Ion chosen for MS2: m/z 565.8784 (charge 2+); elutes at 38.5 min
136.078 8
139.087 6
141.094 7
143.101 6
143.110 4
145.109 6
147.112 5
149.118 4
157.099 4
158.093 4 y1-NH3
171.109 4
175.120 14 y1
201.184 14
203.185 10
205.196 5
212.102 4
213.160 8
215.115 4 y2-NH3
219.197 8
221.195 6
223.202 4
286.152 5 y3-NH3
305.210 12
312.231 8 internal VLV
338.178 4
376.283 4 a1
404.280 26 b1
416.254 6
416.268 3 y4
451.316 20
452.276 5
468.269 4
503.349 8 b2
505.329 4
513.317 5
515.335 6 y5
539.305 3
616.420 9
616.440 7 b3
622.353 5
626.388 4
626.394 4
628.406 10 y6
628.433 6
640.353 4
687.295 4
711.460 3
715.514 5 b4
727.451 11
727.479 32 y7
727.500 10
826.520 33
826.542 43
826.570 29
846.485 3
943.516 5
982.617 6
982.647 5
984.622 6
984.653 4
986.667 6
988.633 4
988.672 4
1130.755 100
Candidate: (+304.21)-VVLVLAGR (0.98)
Modifications: an iTRAQ 8-plex tag on the N-terminus
Elemental formula: C45[13C]7H95N14[15N]O12
Matched intensity: 22%
Bond coverage: 5 of 7
Protein match: 60S ribosomal protein L27 (RPL27, A0ABI7WPE6)
Species: Felis catus
Neutral mass: 1129.742 Da

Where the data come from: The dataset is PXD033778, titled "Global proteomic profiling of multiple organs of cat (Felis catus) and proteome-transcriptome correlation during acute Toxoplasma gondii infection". Sample from Felis catus. The sample: time: 7 days post-infection. Digest: trypsin. Tandem mass spectra were obtained on TripleTOF 5600.